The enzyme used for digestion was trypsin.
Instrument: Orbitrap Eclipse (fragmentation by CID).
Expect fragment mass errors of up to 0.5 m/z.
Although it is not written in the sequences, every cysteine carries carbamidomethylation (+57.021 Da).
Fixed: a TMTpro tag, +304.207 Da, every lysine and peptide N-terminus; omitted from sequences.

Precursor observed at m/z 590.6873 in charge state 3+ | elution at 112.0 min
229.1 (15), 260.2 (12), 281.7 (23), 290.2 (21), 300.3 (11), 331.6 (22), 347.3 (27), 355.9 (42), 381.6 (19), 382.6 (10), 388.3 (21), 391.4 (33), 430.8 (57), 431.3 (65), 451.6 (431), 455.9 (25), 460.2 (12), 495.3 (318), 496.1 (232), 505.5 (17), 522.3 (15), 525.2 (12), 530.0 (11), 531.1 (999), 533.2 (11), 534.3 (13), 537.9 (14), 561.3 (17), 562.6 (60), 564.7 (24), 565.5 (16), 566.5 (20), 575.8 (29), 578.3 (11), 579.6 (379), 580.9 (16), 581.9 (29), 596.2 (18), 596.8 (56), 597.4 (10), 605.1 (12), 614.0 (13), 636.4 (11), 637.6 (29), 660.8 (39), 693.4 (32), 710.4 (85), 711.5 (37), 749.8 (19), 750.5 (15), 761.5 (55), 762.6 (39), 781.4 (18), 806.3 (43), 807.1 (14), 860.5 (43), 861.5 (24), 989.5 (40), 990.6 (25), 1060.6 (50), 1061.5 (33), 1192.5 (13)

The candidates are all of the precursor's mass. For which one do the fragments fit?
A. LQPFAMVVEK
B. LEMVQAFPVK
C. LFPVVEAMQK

(C)

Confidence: 99%
Identified fragments: b7 2+ at 531.1, y1 at 451.6, y2 at 579.6, b6 2+ at 495.3, y3 at 710.4, b5 2+ at 430.8, b4 at 761.5, b7 at 1060.6, b5 at 860.5, y3 2+ at 355.9, b6 at 989.5, y3 isotope at 711.5, b7 isotope at 1061.5, y4 2+ at 391.4, y3-NH3 at 693.4, b6 isotope at 990.6, y5 2+ at 455.9, b5 isotope at 861.5, y2 2+ at 290.2